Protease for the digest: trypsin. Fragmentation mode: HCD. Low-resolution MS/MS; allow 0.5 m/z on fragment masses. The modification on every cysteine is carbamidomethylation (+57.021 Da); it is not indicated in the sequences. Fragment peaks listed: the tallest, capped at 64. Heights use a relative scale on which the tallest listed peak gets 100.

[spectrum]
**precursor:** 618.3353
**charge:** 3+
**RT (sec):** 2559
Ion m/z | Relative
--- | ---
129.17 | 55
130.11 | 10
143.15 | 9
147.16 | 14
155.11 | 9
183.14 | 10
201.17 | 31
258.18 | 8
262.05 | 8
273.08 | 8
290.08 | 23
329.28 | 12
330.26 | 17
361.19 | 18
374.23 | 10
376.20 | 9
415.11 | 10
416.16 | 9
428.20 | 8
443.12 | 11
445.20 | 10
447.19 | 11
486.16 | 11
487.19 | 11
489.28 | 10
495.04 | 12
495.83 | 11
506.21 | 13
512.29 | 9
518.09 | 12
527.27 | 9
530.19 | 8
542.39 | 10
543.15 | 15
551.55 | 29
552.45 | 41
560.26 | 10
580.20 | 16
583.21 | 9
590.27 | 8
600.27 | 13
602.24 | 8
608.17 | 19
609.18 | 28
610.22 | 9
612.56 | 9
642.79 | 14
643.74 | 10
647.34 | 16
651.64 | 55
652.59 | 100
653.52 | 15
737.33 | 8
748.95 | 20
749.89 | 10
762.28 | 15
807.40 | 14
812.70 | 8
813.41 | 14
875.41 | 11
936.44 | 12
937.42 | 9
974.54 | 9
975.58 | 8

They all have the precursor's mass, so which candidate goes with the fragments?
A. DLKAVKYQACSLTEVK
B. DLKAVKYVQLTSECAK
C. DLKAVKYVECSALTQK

Choice C, DLKAVKYVECSALTQK.

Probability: 99%
Explained peaks: 129.17 is y1-H2O, 147.16 is y1, 201.17 is a2, 258.18 is y2-NH3, 329.28 is a3, 376.20 is y3, 428.20 is b4, 443.12 is y11³⁺, 489.28 is y4, 527.27 is b5, 542.39 is y5-H2O or y14³⁺, 560.26 is y5, 580.20 is y15³⁺, 600.27 is y10²⁺, 612.56 is p-H2O³⁺, 647.34 is y6 or b11²⁺, 748.95 is y13²⁺, 807.40 is y7, 813.41 is y14²⁺, 936.44 is y8, 937.42 is y8+i